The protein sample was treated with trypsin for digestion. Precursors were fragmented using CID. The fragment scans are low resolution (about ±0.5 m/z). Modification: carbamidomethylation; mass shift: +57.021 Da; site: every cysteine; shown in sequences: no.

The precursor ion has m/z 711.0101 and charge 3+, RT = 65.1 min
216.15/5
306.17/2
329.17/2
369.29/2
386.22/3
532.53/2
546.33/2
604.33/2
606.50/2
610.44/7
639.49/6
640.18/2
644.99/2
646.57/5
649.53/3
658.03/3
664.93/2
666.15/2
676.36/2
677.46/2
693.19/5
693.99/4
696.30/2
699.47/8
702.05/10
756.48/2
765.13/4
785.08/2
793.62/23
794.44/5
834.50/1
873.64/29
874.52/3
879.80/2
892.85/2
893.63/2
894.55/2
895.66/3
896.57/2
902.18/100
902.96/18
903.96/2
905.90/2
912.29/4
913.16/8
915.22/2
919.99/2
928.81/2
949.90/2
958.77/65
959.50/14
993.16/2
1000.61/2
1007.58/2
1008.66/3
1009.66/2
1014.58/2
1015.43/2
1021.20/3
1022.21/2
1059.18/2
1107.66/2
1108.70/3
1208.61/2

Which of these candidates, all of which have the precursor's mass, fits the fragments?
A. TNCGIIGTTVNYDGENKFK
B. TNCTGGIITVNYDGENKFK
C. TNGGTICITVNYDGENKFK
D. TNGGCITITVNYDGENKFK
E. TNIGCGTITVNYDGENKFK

E

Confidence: high
Annotated peaks:
658.03  y11²⁺
765.13  y13²⁺
793.62  y14²⁺
873.64  y15²⁺
902.18  y16²⁺
958.77  y17²⁺
216.15  b2
386.22  b4
546.33  b5
993.16  b18²⁺